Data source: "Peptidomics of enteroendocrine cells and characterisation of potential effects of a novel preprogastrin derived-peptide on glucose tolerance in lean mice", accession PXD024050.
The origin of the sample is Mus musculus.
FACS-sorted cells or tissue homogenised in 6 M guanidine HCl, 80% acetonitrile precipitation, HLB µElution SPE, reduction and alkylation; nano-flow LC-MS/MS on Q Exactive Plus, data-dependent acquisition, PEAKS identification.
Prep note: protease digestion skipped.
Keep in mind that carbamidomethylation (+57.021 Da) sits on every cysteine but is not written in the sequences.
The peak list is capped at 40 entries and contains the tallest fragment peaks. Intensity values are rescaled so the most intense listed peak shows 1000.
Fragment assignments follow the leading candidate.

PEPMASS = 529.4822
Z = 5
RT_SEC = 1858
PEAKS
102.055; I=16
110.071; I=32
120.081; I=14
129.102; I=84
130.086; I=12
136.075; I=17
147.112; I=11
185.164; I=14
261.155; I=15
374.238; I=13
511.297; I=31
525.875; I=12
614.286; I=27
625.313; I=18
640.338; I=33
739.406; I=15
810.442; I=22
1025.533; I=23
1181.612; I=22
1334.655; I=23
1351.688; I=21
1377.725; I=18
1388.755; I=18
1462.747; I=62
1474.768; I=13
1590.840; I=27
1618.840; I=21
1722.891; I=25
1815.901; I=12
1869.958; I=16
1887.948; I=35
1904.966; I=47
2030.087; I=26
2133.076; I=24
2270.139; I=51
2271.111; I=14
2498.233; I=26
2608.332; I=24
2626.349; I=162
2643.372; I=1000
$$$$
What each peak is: 147.112 [y1] | 261.155 [y2] | 374.238 [y3] | 511.297 [y4] | 640.338 [y5] | 739.406 [y6] | 810.442 [y7] | 1025.533 [y9] | 1181.612 [y11] | 2030.087 [y18] | 614.286 [b5] | 1334.655 [b11] | 1462.747 [b12] | 1618.840 [b14] | 1904.966 [b17] | 2133.076 [b19] | 2270.139 [b20] | 129.102 [y1-H2O] | 130.086 [y1-NH3] | 1887.948 [b17-NH3] | 1590.840 [a14] | 525.875 [parent-H2O^5+] | 2643.372 [parent] | 102.055 [Imm-E] | 110.071 [Imm-H] | 120.081 [Imm-F]
Ranking:
* LRDNDKTRFMGKGVSQAVEHINK (confidence 99%)
Modifications: none
Molecular formula: C112H187N37O35S
Monoisotopic mass: 2642.3711 Da
Error: +1.3 ppm
Cleavages seen: 11 of 22
Order not shown by the fragments: L1-D5, K6-G11, G13-V14, S15-Q16